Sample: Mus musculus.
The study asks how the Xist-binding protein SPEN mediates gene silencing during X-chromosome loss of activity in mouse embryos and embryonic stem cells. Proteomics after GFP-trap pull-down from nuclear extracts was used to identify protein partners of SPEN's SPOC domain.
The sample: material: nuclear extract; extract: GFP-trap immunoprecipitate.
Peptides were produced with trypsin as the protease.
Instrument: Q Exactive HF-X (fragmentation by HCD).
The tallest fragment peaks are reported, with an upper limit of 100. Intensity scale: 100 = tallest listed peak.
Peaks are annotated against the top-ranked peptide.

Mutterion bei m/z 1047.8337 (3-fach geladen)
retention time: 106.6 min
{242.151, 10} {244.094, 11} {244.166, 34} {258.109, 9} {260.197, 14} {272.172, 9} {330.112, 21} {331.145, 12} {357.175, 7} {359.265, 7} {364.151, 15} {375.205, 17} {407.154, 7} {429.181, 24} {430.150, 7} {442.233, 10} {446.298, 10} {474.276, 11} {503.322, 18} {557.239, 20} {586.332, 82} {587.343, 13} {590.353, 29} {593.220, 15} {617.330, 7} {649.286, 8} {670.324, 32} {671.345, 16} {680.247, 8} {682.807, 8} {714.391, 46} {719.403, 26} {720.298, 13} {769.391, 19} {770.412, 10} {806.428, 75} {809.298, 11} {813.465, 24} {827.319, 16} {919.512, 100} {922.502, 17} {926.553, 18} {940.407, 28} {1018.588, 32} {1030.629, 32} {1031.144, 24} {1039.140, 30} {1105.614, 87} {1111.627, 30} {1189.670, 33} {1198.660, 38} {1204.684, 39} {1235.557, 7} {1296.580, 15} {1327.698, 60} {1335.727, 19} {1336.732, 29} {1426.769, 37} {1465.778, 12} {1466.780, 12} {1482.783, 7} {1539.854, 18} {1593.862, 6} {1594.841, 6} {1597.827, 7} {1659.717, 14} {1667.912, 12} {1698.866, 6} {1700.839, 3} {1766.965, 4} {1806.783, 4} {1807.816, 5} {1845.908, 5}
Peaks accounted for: 242.151 internal IAG, 244.094 internal AGD, 260.197 y2, 357.175 internal IAGD, 359.265 y3, 364.151 internal FTD, 407.154 b3, 446.298 y4, 503.322 y5, 590.353 y6, 593.220 b5, 680.247 b6, 719.403 y7, 806.428 y8, 809.298 b7-H2O, 827.319 b7, 919.512 y9, 940.407 b8, 1018.588 y10, 1105.614 y11, 1204.684 y12, 1296.580 b12, 1335.727 y13, 1336.732 y13 iso1, 1465.778 y14-NH3, 1466.780 y14-NH3 iso1, 1482.783 y14, 1597.827 y15, 1659.717 b15, 1698.866 y16, 1806.783 b16, 1845.908 y17
Putative peptide: YDQDASFIAGDIFTDFMVSVISESGSVIK (prob. 99%)
PTMs: none
Theoretical neutral mass: 3140.4900 Da
Mass error: -3.4 ppm
Matched intensity: 45%
Protein's organism: Mus musculus
Stretches of unproven order: Y1-Q3, D4-A5, A9-I12, I28-K29